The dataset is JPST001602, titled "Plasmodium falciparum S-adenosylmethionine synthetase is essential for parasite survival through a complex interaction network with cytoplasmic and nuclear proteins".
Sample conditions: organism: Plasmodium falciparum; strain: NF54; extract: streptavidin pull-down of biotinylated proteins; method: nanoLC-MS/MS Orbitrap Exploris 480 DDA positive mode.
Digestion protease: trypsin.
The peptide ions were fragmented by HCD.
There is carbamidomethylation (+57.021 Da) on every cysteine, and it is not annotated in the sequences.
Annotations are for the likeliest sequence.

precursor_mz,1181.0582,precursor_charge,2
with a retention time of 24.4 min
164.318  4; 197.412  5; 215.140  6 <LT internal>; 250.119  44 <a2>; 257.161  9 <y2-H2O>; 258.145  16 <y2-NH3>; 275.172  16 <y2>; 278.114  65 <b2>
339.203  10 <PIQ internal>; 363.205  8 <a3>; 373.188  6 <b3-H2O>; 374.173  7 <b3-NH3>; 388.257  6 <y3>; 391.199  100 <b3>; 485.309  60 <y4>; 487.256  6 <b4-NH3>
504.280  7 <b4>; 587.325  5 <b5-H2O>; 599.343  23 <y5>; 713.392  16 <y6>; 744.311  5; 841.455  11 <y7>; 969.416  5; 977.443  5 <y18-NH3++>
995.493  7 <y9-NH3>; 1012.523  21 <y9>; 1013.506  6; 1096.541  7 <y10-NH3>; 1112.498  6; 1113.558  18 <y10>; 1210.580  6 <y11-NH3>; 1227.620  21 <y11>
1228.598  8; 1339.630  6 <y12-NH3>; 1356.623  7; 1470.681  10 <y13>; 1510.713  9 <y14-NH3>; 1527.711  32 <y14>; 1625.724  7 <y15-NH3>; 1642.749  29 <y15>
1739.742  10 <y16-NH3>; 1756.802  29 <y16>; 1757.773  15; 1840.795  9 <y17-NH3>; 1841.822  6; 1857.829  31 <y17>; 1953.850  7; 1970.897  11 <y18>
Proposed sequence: NYLLTNN[+0.9840]GNENTGNQNNPIQK, 0.98
Modifications: deamidation on N7; Molecular formula: C97H153N31O38; Error: +1.1 ppm; Backbone bonds with an ion: 16 of 20; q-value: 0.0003